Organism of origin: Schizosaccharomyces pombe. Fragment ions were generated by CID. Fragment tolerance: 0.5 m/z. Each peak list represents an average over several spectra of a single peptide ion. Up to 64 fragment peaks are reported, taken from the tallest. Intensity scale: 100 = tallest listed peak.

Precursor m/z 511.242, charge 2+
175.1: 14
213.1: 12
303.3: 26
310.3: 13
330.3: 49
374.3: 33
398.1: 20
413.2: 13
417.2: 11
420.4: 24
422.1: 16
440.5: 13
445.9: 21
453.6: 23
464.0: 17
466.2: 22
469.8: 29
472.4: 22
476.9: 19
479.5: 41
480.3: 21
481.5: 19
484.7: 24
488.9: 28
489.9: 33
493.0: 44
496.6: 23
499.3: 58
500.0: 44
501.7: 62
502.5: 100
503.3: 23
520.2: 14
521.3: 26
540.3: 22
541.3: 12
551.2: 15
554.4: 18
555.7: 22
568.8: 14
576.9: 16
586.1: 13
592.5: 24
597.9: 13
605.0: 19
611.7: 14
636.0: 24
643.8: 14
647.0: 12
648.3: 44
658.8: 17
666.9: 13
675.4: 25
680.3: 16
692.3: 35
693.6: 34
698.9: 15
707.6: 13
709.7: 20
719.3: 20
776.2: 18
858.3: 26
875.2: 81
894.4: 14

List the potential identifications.
Q(-17.03)AM(+15.99)GNFAGVK
How sure: 99%
Lower-ranked matches: none found

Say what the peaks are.
303.3 (y(3)), 374.3 (y(4)), 521.3 (y(5)), 692.3 (y(7)), 420.4 (y(8)^2), 330.3 (b(3)), 648.3 (b(6)), 719.3 (b(7)), 776.2 (b(8)), 875.2 (b(9)), 675.4 (y(7)-NH3), 858.3 (b(9)-NH3), 502.5 (prec-H2O^2)

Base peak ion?
m/z 502.5, ion prec-H2O^2, the whole peptide after loss of water.

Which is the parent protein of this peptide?
Imidazoleglycerol-phosphate dehydratase (his5, P40374), residues 103 to 112.